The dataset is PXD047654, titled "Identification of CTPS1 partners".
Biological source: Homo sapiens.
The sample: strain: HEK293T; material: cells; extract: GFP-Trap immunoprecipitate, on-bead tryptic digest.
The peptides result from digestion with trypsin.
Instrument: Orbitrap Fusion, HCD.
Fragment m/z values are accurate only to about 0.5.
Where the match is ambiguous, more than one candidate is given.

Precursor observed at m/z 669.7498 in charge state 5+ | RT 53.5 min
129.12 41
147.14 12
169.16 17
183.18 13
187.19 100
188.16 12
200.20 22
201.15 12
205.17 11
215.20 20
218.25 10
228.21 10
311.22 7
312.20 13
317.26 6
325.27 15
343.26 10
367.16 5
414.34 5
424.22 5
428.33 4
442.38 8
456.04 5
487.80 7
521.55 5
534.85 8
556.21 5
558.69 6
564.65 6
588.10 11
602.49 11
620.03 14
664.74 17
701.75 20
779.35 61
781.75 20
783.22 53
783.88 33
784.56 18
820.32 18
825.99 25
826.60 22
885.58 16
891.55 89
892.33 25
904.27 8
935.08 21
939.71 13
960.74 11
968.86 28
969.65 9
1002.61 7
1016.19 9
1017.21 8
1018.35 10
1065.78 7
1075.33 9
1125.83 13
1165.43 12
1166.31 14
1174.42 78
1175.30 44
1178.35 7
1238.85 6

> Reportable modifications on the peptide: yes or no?
Modifications to report: none.

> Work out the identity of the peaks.
m/z 147.14: y1 +K
m/z 218.25: y2 +A
m/z 317.26: y3 +V
m/z 781.75: y14^2
m/z 564.65: y15^3 +E
m/z 960.74: y17^2 +ND
m/z 1018.35: y18^2 +D
m/z 1075.33: y19^2 +N
m/z 1125.83: y20^2 +T
m/z 1174.42: y21^2 +P
m/z 783.22: y21^3
m/z 825.99: y22^3 +K
m/z 891.55: y24^3 +PV
m/z 935.08: y25^3 +M
m/z 968.86: y26^3 +T
m/z 215.20: b2 +TL
m/z 343.26: b3 +Q
m/z 442.38: b4 +V
m/z 129.12: y1-H2O
m/z 200.20: y2-H2O
m/z 428.33: y4-H2O
m/z 325.27: b3-H2O
m/z 424.22: b4-H2O
m/z 187.19: a2
m/z 414.34: a4

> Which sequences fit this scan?
TLQVTMPVKPTNDNDEFEKQRTAAIAEVAK
Certainty: 99%
Lower-ranked matches: n/a